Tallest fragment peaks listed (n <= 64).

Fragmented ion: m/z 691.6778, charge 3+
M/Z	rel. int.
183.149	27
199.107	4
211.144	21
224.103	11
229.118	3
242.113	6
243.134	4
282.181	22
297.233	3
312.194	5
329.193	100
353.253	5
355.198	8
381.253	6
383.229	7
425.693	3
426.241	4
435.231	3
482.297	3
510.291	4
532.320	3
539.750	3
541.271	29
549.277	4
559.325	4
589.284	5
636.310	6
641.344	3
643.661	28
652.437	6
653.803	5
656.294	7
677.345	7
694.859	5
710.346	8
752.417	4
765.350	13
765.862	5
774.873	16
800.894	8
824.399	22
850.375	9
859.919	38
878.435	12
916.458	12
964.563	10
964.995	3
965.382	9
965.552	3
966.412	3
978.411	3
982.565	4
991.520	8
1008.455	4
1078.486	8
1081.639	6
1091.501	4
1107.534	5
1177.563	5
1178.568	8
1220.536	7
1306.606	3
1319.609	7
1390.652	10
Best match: [Carbamyl]-TPLAVELEVLDGHDPDPGR
Assignment confidence: 99%
PTMs: carbamylation on the N-terminus
Formula: C89H141N25O32
Precursor mass error: -2.8 ppm
Share of listed intensity explained: 68%
Labelled peaks:
- 183.15: internal PL-CO
- 211.14: internal PL
- 224.10: b2-H2O
- 229.12: internal VE
- 242.11: b2
- 243.13: internal EL
- 282.18: internal PLA
- 329.19: y3
- 355.20: b3
- 425.69: y8²⁺
- 426.24: b4
- 510.29: internal PLAVE
- 539.75: y10²⁺
- 541.27: y5
- 589.28: y11²⁺
- 643.66: y18³⁺
- 653.80: y12²⁺
- 656.29: y6
- 710.35: y13²⁺
- 765.86: y14-H2O²⁺
- 774.87: y14²⁺
- 824.40: y15²⁺
- 850.38: y8
- 859.92: y16²⁺
- 916.46: y17²⁺
- 965.00: y18²⁺
- 1078.49: y10
- 1177.56: y11
- 1306.61: y12

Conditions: The sample is from Homo sapiens. Conditions of this sample: strain: BT-474; material: cultured breast cancer cells; extract: full proteome, hydrophilic strong anion exchange fractionation; fraction: 19. For digestion, trypsin was used. The peptide ions were fragmented by HCD.